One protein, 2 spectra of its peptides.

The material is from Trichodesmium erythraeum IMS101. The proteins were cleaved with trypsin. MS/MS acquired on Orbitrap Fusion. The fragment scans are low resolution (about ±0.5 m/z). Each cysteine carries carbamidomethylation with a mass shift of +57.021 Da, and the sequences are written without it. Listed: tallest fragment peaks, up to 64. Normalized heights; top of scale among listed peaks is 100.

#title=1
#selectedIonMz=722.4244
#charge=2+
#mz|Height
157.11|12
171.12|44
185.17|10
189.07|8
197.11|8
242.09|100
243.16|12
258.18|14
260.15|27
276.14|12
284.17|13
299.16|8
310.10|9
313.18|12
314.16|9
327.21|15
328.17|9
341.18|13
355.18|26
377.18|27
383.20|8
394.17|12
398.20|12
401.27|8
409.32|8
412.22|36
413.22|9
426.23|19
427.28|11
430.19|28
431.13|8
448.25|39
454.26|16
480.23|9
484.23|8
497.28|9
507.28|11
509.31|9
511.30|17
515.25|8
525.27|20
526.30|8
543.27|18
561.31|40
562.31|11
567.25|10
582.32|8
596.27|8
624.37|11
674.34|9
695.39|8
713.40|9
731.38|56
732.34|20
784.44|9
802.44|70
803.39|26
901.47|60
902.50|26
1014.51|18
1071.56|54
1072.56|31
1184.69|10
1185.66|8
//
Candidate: STALGLVAGILATEK (high, 99%)
Assignments: 276.14 y2, 377.18 y3, 448.25 y4, 561.31 y5, 674.34 y6, 731.38 y7, 802.44 y8, 901.47 y9, 1014.51 y10, 1071.56 y11, 1184.69 y12, 189.07 b2, 260.15 b3, 430.19 b5, 543.27 b6, 784.44 y8-H2O, 171.12 b2-H2O, 242.09 b3-H2O, 355.18 b4-H2O, 412.22 b5-H2O, 525.27 b6-H2O, 624.37 b7-H2O, 695.39 b8-H2O, 515.25 a6, 413.22 b5-H2O 13C, 526.30 b6-H2O 13C, 562.31 y5 13C, 732.34 y7 13C, 803.39 y8 13C, 902.50 y9 13C, 1072.56 y11 13C, 1185.66 y12 13C

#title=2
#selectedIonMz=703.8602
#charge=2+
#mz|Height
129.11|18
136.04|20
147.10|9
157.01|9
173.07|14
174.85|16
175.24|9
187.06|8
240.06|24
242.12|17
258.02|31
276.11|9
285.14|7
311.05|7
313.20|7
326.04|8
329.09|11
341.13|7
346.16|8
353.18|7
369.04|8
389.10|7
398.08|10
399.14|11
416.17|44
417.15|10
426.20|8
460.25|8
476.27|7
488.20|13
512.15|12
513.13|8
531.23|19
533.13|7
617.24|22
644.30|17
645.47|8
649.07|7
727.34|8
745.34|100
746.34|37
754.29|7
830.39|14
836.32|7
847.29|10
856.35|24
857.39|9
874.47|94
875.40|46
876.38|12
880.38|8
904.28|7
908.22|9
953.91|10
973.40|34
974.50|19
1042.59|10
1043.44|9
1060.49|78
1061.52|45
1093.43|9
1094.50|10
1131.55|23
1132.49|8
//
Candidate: SSTASVETLDQLR (high, 99%)
Assignments: 416.17 y3, 531.23 y4, 644.30 y5, 745.34 y6, 874.47 y7, 973.40 y8, 1060.49 y9, 1131.55 y10, 276.11 b3, 533.13 b6, 876.38 b9, 399.14 y3-NH3, 727.34 y6-H2O, 856.35 y7-H2O, 258.02 b3-H2O, 329.09 b4-H2O, 147.10 a2, 157.01 b2-H2O or y1-H2O, 417.15 y3 13C, 645.47 y5 13C, 746.34 y6 13C, 875.40 y7 13C, 974.50 y8 13C, 1061.52 y9 13C, 1132.49 y10 13C

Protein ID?
Uncharacterized protein (Tery_0869, Q117Q0).

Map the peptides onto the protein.
STALGLVAGILATEK (140-154), SSTASVETLDQLR (592-604).

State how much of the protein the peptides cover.
They cover 28 of 902 residues (3%).